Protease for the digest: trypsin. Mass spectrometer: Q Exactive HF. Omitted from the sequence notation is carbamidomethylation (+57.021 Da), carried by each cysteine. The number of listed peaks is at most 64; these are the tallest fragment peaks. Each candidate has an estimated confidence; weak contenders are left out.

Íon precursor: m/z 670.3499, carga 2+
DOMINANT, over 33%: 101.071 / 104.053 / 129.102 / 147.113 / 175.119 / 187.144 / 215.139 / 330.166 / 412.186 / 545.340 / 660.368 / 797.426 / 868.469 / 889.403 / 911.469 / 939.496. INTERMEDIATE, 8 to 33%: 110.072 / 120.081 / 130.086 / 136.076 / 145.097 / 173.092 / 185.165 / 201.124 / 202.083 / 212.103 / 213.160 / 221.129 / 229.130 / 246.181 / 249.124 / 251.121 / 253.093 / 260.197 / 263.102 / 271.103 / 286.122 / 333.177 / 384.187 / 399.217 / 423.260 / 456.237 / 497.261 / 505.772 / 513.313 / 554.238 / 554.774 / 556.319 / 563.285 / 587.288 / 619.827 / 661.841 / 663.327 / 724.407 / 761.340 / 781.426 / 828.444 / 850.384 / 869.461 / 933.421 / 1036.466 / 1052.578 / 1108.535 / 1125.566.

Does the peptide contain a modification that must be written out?
No modification to report.

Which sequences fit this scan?
TLDVNHDGVITR, 0.99

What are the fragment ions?
187.144: a2+
330.166: b3+
175.119: y1+
545.340: y5+
911.469: y8+
215.139: b2+
660.368: y6+
797.426: y7+
563.285: y10++
1125.566: y10+
661.841: precursor-NH3++
110.072: Imm-H
456.237: y8++
505.772: y9++
399.217: y7++
497.261: y9-NH3++
1108.535: y10-NH3+
619.827: y11++
554.774: y10-NH3++

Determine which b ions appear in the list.
b2 and b3.

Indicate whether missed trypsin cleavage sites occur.
Missed cleavages: none.